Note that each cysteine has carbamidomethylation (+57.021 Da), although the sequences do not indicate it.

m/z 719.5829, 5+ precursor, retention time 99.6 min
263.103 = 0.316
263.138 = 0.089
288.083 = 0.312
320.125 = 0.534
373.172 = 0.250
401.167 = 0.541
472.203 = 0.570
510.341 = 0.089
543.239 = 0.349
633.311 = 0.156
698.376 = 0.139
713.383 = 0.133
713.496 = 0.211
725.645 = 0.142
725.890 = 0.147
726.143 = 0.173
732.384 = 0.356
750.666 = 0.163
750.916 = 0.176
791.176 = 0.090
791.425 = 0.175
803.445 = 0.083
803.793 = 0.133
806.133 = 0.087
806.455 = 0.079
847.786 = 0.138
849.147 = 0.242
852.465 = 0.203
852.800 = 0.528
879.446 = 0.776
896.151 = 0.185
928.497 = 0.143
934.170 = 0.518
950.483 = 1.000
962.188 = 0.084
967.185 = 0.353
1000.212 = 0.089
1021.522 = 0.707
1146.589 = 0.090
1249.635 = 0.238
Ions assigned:
510.34  y4
803.45  y21+++
852.47  y22+++ +F
896.15  y23+++ +M
934.17  y24+++ +N
967.19  y25+++ +V
1000.21  y26+++ +V
263.10  b2 +DF
320.13  b3 +G
852.80  y22+++ isotope
Putative peptide: DFGLYVVNMFDTHQAARLLNLGRHSLDHLLK (90%)
Chemical formula: C162H253N47O44S
Calculated mass: 3592.8725 Da
Precursor mass error: +1.6 ppm
Backbone bonds with an ion: 9 of 30
Source protein: Exosome complex component 10 (EXOSC10, Q01780)
Position in protein: 378-408
Taxon: Homo sapiens
Neutral mass: 3592.878 Da

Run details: Sample: Homo sapiens. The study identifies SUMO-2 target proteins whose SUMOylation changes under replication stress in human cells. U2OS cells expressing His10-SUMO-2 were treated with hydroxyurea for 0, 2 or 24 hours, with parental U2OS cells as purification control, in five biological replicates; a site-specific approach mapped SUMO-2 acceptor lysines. Experimental condition: strain: U2OS; treatment: untreated; time: 0 h; extract: His10-SUMO-2 conjugate purification (denaturing). The sample was digested using trypsin. The data were collected using HCD fragmentation.